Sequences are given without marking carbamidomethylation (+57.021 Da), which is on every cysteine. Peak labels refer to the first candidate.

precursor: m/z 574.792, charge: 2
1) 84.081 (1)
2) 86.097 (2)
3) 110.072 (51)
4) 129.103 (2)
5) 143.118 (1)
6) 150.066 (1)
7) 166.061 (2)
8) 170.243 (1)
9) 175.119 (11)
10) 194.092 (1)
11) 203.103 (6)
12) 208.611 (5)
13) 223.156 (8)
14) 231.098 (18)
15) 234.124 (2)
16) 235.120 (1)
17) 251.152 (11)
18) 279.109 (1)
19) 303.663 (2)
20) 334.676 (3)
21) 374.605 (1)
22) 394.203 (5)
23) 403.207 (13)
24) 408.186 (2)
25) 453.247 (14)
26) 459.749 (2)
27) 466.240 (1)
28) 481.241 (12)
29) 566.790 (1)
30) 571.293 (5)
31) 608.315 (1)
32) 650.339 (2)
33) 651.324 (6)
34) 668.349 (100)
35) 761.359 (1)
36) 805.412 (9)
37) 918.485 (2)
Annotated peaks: 175.12 is y1+ +R; 571.29 is y5+; 668.35 is y6+ +P; 334.68 is y6++; 805.41 is y7+ +H; 403.21 is y7++; 918.49 is y8+ +L; 459.75 is y8++; 231.10 is b2+ +TE; 481.24 is b4+ +LH; 650.34 is y6-H2O+; 651.32 is y6-NH3+; 394.20 is y7-H2O++; 203.10 is a2+; 453.25 is a4+; 223.16 is internal LH-CO; 235.12 is internal HP; 251.15 is internal LH; 86.10 is L/I immonium; 110.07 is H immonium
Match: TELHPSTAHR - 99%
Formula: C48H77N17O16
Theoretical neutral mass: 1147.5734 Da
Explained intensity: 91%
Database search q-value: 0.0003
Observed mass: 1147.569 Da

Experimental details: The sample was sourced from Burkholderia sp. H5.7(2011). Experimental condition: strain: SRS-46; genome: SAMN08567954; material: cells; treatment: untreated (no uranium); dose: 0 µM uranium; time: 1 day; medium: 4 M medium with 0.04% yeast extract. Proteins were subjected to digestion with trypsin. MS used: Q Exactive.